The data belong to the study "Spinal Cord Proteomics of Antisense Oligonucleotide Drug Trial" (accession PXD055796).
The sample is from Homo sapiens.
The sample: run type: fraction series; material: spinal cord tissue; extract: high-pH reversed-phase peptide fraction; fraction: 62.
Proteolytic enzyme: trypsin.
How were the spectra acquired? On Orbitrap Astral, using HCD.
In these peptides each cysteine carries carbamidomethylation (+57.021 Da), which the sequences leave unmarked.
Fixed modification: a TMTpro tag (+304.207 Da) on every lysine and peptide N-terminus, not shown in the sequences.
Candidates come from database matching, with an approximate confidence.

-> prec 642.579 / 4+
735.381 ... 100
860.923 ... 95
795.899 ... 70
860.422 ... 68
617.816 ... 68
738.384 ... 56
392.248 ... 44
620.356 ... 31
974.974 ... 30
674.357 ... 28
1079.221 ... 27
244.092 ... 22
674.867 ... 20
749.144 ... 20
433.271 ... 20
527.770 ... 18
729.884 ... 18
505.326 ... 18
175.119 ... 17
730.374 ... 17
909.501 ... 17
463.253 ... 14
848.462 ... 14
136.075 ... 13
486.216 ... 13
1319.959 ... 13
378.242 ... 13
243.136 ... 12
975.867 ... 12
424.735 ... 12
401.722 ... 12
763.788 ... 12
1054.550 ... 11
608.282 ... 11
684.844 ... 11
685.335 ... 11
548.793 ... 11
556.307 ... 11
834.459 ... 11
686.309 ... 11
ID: SIDDLEDQLYQQLEQNRR 0.99
Mods: only the fixed ones
Elemental formula: C102[13C]7H176N30[15N]2O39
From protein: Isoform 5 of Tropomyosin alpha-1 chain (TPM1, P09493-5)
Protein positions: 216-233
Protein's organism: Homo sapiens
Fragment assignments: 175.12 y1; 617.82 y9²⁺; 674.36 y10²⁺; 738.38 y11²⁺; 795.90 y12²⁺; 860.42 y13²⁺; 392.25 b1; 505.33 b2; 620.36 b3; 735.38 b4; 848.46 b5; 685.34 y5-NH3; 463.25 y7-H2O²⁺; 527.77 y8-NH3²⁺; 244.09 int DQ; 486.22 int LEDQ; 136.08 immonium Y; 860.92 y13²⁺ iso1